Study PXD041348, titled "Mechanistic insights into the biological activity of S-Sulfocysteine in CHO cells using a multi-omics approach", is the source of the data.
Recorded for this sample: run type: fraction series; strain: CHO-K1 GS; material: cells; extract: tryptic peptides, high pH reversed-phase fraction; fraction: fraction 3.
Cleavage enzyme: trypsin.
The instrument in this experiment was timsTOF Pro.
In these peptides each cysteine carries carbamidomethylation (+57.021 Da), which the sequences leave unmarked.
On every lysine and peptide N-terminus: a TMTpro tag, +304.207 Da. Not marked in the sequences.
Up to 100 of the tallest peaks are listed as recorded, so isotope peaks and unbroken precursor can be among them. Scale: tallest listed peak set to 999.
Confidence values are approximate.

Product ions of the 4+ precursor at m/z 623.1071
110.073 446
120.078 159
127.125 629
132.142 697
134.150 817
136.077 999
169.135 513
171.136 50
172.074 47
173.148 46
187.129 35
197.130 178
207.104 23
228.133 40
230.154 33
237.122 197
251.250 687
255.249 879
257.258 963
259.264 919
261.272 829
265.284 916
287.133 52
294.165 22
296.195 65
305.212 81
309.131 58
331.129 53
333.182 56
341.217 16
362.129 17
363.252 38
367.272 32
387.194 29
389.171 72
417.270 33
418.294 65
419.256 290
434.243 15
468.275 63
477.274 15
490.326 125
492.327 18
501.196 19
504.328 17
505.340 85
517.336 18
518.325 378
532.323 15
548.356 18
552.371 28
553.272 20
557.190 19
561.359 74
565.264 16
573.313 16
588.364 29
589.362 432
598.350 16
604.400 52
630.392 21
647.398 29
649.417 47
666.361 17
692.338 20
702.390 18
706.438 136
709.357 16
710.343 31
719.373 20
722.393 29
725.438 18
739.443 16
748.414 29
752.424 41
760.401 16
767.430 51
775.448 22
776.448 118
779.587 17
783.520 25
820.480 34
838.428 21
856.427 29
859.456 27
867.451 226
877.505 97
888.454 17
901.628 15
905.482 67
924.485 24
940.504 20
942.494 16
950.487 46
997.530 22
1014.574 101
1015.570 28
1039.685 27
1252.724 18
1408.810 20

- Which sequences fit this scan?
  * NVAYDTLPVVVHGNGPTK (secure)

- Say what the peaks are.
  136.077 (imm. Y); 134.150 (reporter); 132.142 (reporter); 127.125 (reporter); 110.073 (imm. H); 589.362 (b3+); 518.325 (b2+); 419.256 (b1+); 867.451 (b5+); 706.438 (y4+); 490.326 (a2+); 1014.574 (y7+); 877.505 (y6+); 305.212 (tag ion); 561.359 (a3+); 296.195 (internal PVV); 309.131 (internal HGN); 649.417 (y3+); 950.487 (b6-H2O+); 752.424 (b4+); 820.480 (y5+); 1015.570 (y7+ isotope); 552.371 (y2+); 997.530 (y7-NH3+); 1408.810 (y11+); 532.323 (internal PVVVH)

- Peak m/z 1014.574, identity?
  Assignment for m/z 1014.574: y7+, i.e. the last 7 residues (HGNGPTK), charge 1+.

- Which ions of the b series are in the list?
  b1, b2, b3, b4 and b5.

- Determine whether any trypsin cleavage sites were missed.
  There are none.